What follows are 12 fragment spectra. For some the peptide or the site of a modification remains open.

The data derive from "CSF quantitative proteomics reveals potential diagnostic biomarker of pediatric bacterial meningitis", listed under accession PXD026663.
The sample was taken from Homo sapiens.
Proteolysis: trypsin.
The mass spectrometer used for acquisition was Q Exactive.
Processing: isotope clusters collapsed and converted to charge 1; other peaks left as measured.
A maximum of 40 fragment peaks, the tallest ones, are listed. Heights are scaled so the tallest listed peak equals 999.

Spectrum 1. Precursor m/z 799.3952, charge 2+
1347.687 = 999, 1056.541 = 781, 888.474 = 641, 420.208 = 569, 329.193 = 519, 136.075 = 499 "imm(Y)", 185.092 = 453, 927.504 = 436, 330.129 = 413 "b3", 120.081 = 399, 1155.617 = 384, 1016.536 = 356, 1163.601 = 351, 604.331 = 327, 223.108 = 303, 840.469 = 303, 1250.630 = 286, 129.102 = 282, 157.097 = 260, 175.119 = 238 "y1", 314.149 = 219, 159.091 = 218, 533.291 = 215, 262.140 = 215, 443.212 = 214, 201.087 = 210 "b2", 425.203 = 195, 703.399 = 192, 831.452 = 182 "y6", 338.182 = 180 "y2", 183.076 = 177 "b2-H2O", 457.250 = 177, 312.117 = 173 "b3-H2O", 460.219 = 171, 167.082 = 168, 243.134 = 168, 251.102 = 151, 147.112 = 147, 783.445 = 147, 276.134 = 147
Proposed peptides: {"EAEAAHGTVTRHYR": "medium"}

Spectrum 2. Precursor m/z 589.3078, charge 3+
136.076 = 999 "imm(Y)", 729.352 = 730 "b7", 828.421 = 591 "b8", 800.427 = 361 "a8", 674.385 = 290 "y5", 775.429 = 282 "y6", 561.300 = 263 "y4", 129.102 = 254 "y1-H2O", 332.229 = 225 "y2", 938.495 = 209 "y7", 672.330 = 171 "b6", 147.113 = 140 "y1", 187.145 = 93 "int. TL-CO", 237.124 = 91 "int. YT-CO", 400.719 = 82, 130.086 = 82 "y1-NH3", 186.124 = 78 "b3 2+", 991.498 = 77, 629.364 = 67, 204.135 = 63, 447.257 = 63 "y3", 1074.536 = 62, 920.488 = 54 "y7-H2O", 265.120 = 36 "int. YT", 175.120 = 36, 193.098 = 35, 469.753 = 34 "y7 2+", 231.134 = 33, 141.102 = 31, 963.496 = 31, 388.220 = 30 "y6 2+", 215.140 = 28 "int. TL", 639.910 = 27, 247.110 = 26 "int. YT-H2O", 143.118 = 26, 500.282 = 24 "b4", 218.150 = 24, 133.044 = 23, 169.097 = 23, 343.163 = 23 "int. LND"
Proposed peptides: {"LRTEGDGVYTLNDK(+57.02)K": "medium"}

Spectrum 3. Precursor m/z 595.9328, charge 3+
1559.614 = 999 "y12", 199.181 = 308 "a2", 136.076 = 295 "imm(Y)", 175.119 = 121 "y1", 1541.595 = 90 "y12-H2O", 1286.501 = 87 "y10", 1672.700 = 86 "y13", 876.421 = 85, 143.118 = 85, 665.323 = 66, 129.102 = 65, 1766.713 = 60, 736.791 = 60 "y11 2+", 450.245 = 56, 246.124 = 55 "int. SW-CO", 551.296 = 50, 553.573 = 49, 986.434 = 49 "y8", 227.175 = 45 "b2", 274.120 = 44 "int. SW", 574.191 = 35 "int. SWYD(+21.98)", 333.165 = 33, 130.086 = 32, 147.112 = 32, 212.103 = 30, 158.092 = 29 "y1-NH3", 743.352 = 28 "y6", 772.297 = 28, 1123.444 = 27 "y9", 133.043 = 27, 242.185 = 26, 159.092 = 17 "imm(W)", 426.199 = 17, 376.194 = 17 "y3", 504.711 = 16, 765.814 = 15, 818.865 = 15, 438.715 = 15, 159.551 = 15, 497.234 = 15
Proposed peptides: {"LISWYDNEFGYSNR and a sodium ion in place of a proton (+21.982 Da), position not fixed by the fragments": "fairly high"}

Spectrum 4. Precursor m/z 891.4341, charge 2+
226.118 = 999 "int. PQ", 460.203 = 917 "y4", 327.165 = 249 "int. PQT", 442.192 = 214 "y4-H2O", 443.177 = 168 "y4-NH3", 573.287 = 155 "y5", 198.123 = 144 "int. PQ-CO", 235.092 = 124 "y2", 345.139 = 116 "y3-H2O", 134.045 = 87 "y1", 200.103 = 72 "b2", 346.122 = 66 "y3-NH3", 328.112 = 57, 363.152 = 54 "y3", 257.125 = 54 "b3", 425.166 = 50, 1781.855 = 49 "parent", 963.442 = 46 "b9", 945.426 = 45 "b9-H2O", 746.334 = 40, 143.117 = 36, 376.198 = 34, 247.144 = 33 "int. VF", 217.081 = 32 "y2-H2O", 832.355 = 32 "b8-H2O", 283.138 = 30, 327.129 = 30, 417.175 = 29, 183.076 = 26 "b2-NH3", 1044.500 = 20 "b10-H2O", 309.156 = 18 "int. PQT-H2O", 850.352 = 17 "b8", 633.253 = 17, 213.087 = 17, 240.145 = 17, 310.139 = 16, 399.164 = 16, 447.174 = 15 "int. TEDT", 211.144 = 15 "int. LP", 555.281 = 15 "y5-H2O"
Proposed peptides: {"AQGFTEDTIVFLPQTD": "high"}
Calculated monoisotopic mass: 1780.8519 Da; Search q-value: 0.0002; Specificity: one end was not made by the enzyme

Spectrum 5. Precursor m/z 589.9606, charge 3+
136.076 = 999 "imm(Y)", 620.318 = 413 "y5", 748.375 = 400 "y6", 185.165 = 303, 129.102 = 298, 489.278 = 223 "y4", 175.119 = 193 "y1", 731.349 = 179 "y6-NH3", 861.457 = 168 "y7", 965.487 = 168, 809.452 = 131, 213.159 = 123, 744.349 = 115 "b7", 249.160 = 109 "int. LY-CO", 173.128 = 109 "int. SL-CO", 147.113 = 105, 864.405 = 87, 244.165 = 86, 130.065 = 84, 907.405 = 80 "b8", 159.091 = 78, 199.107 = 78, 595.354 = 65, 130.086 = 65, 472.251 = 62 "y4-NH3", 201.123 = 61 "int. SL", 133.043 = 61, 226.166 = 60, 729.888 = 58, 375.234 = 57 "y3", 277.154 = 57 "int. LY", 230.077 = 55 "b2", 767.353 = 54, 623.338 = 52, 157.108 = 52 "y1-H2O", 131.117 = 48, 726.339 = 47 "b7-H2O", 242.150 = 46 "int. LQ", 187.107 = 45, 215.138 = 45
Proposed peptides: {"DNAKN(+0.98)SLYLQMNSLR": "fairly high", "DN(+0.98)AKNSLYLQMNSLR": "very low"}
The fragments leave the site open.
Calculated monoisotopic mass: 1766.8621 Da; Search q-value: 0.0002

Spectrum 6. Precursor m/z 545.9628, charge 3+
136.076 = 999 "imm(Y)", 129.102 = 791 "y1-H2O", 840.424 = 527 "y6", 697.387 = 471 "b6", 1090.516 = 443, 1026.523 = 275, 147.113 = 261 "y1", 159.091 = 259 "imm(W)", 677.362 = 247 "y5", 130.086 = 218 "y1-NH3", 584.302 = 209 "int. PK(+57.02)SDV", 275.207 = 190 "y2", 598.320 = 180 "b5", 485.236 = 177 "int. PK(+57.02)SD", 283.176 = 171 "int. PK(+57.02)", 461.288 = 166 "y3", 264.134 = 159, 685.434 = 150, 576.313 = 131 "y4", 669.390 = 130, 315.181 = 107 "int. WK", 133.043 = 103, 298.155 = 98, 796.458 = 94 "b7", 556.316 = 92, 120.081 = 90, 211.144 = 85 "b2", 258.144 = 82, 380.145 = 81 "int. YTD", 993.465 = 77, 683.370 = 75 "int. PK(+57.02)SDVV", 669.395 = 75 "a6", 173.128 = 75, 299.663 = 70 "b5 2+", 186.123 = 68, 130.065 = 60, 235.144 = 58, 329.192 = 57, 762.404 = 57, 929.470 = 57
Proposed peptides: {"IPK(+57.02)SDVVYTDWKK": "low", "IPKSD(+57.02)VVYTDWKK": "very low", "(+57.02)-IPKSDVVYTDWKK": "very low"}
The fragments leave the site open.

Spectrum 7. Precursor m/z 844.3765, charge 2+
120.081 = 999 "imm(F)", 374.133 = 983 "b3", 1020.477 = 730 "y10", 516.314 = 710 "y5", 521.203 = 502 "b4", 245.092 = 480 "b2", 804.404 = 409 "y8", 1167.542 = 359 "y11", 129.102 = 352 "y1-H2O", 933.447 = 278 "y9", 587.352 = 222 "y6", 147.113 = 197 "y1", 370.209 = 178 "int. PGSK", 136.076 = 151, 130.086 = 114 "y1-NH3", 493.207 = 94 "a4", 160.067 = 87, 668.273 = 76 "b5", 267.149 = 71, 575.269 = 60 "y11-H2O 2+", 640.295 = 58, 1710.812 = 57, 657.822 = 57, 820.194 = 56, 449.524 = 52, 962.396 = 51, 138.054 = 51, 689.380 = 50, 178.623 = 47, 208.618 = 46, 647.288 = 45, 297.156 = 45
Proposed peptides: {"FD(-18.01)EFFSEGC(+57.02)APGSKK": "fairly high"}
Calculated monoisotopic mass: 1686.7348 Da; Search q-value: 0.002

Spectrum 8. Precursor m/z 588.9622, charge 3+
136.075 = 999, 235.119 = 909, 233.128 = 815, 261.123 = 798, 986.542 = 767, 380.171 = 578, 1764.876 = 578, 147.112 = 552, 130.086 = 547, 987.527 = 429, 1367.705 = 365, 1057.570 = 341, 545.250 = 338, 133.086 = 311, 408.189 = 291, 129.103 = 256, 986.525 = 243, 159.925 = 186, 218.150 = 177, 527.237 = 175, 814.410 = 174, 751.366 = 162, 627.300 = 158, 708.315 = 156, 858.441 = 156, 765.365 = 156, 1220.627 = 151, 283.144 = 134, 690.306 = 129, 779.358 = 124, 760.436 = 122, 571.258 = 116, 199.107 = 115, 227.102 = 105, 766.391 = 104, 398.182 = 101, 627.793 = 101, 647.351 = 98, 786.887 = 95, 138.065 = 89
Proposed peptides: no peptide assigned

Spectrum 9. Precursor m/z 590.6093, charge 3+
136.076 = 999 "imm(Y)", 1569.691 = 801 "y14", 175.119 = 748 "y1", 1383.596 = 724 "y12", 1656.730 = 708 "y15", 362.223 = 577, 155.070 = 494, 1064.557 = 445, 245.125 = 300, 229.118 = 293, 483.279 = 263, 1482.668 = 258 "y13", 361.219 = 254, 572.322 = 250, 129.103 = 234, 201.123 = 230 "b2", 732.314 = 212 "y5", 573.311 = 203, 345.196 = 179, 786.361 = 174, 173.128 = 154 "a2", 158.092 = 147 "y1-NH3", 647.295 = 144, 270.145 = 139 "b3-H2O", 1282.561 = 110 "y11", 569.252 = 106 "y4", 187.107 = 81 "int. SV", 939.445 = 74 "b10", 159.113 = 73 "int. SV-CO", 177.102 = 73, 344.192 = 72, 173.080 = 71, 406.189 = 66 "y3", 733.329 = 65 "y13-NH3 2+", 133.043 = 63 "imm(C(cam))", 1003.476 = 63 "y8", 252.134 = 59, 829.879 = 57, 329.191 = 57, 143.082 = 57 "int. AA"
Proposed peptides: {"LSSVTAADTAVYYC(+57.02)AR and a sodium ion in place of a proton (+21.982 Da), position not fixed by the fragments": "fairly high"}

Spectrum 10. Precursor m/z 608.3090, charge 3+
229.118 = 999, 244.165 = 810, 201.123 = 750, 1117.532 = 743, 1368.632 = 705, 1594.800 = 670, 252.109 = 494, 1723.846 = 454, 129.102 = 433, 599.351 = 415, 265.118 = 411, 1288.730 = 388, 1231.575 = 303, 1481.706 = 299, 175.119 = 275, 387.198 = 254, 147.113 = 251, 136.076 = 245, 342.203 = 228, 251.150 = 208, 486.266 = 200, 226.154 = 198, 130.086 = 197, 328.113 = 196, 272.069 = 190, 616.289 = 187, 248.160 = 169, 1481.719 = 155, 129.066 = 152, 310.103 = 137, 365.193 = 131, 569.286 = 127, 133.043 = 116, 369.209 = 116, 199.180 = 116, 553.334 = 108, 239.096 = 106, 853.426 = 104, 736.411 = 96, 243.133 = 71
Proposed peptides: unknown

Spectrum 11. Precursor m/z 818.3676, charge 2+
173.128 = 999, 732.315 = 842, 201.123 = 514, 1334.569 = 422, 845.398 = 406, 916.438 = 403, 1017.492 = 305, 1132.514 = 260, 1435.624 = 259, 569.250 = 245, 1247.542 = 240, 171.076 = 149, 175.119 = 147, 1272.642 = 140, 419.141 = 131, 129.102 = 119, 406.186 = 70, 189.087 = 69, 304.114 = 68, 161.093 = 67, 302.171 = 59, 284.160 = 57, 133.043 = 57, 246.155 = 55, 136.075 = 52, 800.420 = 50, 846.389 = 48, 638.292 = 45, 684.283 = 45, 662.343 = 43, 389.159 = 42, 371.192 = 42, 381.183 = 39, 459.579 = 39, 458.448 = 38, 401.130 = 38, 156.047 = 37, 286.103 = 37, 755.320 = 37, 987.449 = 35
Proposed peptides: no reliable match

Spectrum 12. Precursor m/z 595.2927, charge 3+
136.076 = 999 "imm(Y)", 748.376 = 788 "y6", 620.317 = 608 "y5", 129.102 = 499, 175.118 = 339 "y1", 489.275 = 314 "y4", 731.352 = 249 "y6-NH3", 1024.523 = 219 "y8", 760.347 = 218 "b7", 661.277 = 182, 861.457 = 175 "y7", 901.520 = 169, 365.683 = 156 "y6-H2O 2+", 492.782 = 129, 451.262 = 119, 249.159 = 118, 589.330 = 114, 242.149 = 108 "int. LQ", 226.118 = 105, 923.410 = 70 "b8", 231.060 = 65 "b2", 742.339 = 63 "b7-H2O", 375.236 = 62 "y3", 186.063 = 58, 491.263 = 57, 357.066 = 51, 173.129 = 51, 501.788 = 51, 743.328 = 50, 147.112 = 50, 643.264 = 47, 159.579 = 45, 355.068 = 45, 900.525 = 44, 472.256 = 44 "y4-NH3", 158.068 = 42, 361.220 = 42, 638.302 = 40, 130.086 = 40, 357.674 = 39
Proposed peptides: {"DN(+0.98)SKNSLYLQMNSLR": "fairly high"}
Calculated monoisotopic mass: 1782.8570 Da; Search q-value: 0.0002